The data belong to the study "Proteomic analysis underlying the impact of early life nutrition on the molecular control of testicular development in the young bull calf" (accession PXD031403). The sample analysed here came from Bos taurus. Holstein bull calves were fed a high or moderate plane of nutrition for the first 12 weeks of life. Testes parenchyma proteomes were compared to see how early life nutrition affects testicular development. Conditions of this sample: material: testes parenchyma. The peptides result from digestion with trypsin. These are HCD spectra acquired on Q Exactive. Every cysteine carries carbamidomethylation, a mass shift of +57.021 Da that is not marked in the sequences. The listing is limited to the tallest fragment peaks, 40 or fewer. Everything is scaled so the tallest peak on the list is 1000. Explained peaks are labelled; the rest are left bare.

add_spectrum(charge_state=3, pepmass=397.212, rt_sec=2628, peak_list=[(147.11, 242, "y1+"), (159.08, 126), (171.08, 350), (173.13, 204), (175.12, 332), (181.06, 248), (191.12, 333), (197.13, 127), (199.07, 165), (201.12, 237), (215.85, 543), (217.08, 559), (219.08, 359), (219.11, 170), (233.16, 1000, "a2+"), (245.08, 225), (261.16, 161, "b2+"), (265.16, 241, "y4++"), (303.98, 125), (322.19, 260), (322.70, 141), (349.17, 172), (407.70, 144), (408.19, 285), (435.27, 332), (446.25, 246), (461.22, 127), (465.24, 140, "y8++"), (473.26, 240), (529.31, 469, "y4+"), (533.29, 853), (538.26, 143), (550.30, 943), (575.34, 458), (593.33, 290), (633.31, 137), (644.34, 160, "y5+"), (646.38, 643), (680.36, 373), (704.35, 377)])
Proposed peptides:
* FLDAVDPERK, strong, 90%
Modifications: none
Theoretical neutral mass: 1188.6139 Da
Intensity explained: 19%
Backbone bonds with an ion: 4 of 9
Protein's organism: Bos taurus
Observed mass: 1188.614 Da
Order not fixed by the main ion series: F1-L2, D3-V5, P7-R9